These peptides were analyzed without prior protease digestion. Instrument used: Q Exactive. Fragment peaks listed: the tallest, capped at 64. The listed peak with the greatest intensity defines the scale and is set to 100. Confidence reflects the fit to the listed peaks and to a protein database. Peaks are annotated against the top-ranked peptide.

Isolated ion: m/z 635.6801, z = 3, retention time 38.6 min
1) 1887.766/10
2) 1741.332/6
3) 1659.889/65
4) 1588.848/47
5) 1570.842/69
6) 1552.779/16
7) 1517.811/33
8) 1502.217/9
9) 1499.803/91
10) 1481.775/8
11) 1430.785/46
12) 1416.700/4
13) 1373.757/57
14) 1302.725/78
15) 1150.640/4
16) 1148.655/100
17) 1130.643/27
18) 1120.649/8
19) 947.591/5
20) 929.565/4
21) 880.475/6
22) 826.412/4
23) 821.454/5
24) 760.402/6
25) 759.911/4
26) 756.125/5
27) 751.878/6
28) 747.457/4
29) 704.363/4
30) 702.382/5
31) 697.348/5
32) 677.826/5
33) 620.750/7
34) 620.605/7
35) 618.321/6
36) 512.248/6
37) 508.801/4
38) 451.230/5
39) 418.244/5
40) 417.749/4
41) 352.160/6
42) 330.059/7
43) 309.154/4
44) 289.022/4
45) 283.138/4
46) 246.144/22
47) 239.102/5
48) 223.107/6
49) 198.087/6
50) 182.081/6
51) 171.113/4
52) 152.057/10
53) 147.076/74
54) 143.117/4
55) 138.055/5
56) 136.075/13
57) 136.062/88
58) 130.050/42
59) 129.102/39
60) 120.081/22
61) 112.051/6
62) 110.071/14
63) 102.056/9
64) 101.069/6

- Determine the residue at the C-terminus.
  Glutamine (Q).

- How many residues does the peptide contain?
  It has 20 residues.

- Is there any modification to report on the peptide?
  Nope.

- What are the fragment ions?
  147.076 = y1 +Q, 246.144 = y2 +V, 747.457 = b7, 417.749 = b8^2+ +S, 947.591 = b9 +L, 1148.655 = b11 +SN, 1302.725 = b13 +PG, 1373.757 = b14 +A, 1430.785 = b15 +G, 1517.811 = b16 +S, 1588.848 = b17 +A, 1659.889 = b18 +A, 130.050 = y1-NH3, 120.081 = b2-NH3^2+, 929.565 = b9-H2O, 508.801 = b10-H2O^2+, 1130.643 = b11-H2O, 1499.803 = b16-H2O, 1570.842 = b17-H2O, 821.454 = b18-H2O^2+, 1120.649 = a11, 143.117 = internal-LG-CO, 171.113 = internal-LG, 283.138 = internal-PGAG, 101.069 = Imm-Q, 110.071 = Imm-H

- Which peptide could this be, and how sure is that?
  1) RVLLGAHSLSNPGAGSAAVQ - 99%

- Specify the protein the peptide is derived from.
  Chymotrypsin-like elastase family member 2A (Cela2a, P05208), residues 84 to 103.

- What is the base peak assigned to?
  m/z 1148.655 is b11: the first 11 residues (RVLLGAHSLSN), charge 1+.

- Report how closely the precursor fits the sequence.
  The theoretical m/z is 635.6815, which gives an error of -2.3 ppm.